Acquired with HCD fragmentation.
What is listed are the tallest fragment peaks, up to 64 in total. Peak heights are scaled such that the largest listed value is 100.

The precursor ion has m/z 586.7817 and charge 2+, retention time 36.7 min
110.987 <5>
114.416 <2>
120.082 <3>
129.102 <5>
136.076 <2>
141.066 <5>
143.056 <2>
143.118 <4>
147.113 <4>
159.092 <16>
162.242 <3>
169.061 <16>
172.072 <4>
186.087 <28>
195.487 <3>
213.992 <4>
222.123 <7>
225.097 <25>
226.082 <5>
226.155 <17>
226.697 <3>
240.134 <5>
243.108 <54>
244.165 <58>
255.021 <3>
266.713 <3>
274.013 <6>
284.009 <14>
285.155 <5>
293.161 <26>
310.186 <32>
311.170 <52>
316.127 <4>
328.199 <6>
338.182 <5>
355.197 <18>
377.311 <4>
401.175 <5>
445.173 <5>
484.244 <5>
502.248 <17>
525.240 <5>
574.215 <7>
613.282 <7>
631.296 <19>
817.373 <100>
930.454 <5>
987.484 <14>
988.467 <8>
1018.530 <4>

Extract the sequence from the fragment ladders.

The precursor is at m/z 586.7817, its charge is 2+, and its neutral mass is 1171.549 Da.

For the y series, read from the C-terminus and start from water plus a proton (19.018):
y1 147.113: +128.095 = K
y2 244.165: +97.052 = P
y4 502.248: +258.083 = a gap consistent with E + E
y5 631.296: +129.048 = E
y6 817.373: +186.077 = W
y7 930.454: +113.081 = L/I
y8 987.484: +57.030 = G
Last y -> MH+ (whole peptide): 185.07 = a gap that fits A + N, or G + Q (order open)

b series | from N-terminus | start H+ (1.007):
b2 186.087: +185.080 = a gap that fits A + N, or G + Q (order open)
b3 243.108: +57.021 = G

These steps get as far as {185.080}GLWE{258.083}PK, leaving the gaps open. Each L may be isoleucine.

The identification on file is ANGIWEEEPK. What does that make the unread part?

Gap 185.080 -> AN (185.080)
Gap 258.083 -> EE (258.085)
The peptide's calculated mass is 1171.551 Da.

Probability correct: 99%
Peak labels:
817.37  y6
244.17  y2
243.11  b3
186.09  b2
225.10  b3-H2O
631.30  y5
355.20  y3-H2O
226.16  y2-H2O
502.25  y4
159.09  imm(W)
169.06  b2-NH3
987.48  y8
613.28  y5-H2O
574.22  int WEEE
930.45  y7
226.08  b3-NH3
129.10  y1-H2O
525.24  b5-NH3
338.18  b4-H2O
445.17  int WEE
285.16  int NGI
484.24  y4-H2O
147.11  y1
172.07  int NG
316.13  int WE